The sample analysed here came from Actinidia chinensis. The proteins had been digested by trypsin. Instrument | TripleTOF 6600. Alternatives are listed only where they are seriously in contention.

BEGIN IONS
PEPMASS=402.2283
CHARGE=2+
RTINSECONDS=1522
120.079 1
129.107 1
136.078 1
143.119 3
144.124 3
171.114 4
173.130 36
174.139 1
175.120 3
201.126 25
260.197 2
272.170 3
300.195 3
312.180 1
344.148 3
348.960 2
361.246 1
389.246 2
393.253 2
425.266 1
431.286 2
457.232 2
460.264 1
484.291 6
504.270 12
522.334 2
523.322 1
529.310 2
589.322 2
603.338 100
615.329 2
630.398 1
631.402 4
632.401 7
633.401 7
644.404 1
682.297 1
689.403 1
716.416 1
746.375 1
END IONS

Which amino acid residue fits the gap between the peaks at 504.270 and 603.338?
They sit 99.068 apart, and that matches valine (V) (residue mass 99.068).

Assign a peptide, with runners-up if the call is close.
1. SIVDEIK	98%

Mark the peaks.
y2 = 260.197 | y3 = 389.246 | y4 = 504.270 | y5 = 603.338 | y6 = 716.416 | b2 = 201.126 | b3 = 300.195 | a2 = 173.130 | int VDE = 344.148 | int IVDE = 457.232

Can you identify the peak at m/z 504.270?
It is y4 at m/z 504.270: the last 4 residues (DEIK), charge 1+.

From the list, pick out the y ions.
y2, y3, y4, y5 and y6.

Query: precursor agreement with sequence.
The mass error is -2.0 ppm, as the calculated m/z is 402.2291.